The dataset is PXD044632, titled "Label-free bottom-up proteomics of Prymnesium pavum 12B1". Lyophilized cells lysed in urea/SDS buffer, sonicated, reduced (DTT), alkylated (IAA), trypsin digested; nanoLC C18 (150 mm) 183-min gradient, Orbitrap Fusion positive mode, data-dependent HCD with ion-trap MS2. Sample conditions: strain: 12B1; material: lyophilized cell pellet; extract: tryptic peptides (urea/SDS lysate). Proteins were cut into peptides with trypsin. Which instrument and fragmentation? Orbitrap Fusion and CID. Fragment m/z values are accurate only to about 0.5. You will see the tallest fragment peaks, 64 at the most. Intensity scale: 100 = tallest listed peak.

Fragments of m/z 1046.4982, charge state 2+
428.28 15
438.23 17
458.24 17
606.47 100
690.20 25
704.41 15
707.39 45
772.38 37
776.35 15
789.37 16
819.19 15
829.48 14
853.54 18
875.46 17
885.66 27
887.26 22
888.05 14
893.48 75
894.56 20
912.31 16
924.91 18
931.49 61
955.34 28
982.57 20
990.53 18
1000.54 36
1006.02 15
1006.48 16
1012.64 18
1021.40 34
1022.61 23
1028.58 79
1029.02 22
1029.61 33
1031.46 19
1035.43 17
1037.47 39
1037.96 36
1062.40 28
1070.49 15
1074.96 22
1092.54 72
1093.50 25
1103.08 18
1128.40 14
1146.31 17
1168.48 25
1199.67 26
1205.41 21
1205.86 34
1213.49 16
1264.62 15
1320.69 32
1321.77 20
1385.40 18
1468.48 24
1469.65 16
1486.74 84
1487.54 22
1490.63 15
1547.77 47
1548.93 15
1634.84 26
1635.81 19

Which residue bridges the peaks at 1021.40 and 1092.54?
The distance between the peaks is 71.14, which fits the residue mass of alanine (A), 71.04.

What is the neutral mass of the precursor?
2090.982 Da; that is (m/z − 1.00728) times 2.

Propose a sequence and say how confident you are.
WAEASGGLDLAQGETPAFSGK (0.99)

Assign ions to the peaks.
mz,ion
606.47,y6
1486.74,b15
893.48,y9
1092.54,y11
1547.77,y16
707.39,y7
1037.47,p-H2O^2
772.38,b8
1000.54,b10
1205.86,y12
1021.40,y10
1320.69,y13
1634.84,y17
1199.67,b12
1093.50,y11+i
894.56,y9+i
982.57,b10-H2O
1321.77,y13+i
1635.81,y17+i
853.54,y18^2
438.23,y4
875.46,y9-H2O
458.24,b4
1548.93,y16+i

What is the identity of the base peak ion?
Ion y6 is the peak at m/z 606.47: the last 6 residues (PAFSGK), charge 1+.

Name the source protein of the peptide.
NAD(P)-binding protein (AB1Y20_022893, A0AB34JF17), residues 233 to 253 (shared; other genes: 1).

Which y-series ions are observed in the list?
y4, y6, y7, y9, y10, y11, y12, y13, y16, y17 and y18.

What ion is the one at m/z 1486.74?
m/z 1486.74 is labelled b15, which refers to the first 15 residues (WAEASGGLDLAQGET), charge 1+.